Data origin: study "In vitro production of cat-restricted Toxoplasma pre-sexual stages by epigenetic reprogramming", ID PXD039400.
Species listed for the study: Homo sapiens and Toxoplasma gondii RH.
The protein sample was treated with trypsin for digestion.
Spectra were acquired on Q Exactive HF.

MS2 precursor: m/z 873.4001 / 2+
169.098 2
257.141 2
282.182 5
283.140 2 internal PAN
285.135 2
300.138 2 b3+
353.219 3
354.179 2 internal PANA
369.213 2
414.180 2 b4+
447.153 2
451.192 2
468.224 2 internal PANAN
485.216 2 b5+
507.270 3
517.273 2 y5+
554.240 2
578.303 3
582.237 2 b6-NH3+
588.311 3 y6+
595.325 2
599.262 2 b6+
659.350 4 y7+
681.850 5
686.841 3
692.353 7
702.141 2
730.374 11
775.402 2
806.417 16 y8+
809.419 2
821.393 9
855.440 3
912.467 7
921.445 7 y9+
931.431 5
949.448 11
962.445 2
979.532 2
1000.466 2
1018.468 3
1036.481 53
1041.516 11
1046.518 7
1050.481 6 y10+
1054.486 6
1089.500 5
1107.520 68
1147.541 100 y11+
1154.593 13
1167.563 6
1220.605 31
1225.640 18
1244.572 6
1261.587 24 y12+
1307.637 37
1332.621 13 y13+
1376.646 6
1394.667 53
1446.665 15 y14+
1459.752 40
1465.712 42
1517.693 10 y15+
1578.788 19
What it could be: {"MPANANPEDFAAVEGGR": "very high, 99%"}
PTMs: none
Elemental formula: C73H112N22O26S
Precursor mass error: +1.0 ppm
Matched intensity: 29%
Bonds covered: 11 of 16
Protein's organism: Toxoplasma gondii
Stretches of unproven order: M1-P2, V13-R17